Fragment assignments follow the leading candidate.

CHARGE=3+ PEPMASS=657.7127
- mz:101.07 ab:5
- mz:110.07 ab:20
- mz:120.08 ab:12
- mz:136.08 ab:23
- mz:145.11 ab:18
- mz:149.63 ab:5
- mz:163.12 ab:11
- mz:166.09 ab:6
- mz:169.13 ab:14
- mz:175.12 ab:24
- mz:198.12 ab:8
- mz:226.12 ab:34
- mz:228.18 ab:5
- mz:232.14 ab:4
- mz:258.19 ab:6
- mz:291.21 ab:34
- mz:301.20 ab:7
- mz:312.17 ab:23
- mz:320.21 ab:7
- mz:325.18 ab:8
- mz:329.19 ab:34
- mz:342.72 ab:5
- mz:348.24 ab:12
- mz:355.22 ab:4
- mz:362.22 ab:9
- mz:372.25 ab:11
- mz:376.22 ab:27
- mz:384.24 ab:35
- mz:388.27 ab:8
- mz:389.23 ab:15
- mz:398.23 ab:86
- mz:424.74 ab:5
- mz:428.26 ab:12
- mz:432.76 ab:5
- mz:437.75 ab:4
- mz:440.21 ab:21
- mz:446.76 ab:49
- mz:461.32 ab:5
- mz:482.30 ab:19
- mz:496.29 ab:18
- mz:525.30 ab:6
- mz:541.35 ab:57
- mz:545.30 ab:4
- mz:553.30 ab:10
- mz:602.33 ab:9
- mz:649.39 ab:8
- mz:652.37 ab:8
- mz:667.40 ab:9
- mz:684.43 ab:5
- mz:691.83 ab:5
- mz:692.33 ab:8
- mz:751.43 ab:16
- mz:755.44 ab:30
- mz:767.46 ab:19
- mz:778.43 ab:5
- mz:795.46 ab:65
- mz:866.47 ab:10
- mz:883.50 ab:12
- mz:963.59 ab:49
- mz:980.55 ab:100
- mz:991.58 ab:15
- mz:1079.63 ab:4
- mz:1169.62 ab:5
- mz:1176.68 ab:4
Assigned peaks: 175.12: y1; 232.14: y2; 329.19: y3; 428.26: y4; 541.35: y5; 755.44: y7; 883.50: y8; 980.55: y9; 1079.63: y10; 1176.68: y11; 372.25: b2; 667.40: b5; 795.46: b6; 398.23: b6^2+; 446.76: b7^2+; 991.58: b8; 496.29: b8^2+; 312.17: y3-17; 866.47: y8-17; 355.22: b2-17; 649.39: b5-18; 778.43: b6-17; 389.23: b6-18^2+; 437.75: b7-18^2+; 767.46: a6; 963.59: a8; 198.12: internal QP-28; 226.12: internal QP; 440.21: internal PQVD; 553.30: internal PQVDI; 652.37: internal PQVDIV; 101.07: Imm-Q; 145.11: tag ion
Interpretation: [iTRAQ4plex]-ARPPTQPVPQVDIVPGR
Chance of being right: 0.99
Mods: an iTRAQ 4-plex tag on the N-terminus
Precursor error: -1.0 ppm
Matched intensity: 69%
Bonds covered: 12 of 16
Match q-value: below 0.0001
Neutral mass: 1970.116 Da

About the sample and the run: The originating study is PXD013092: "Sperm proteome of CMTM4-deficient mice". The analysed material came from Mus musculus. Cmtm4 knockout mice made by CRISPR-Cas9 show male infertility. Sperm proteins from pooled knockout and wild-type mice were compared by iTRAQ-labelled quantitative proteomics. Experimental condition: material: sperm; itraq mix: Cmtm4 knockout and wild type. The proteins underwent trypsin digestion. The instrument in this experiment was Q Exactive.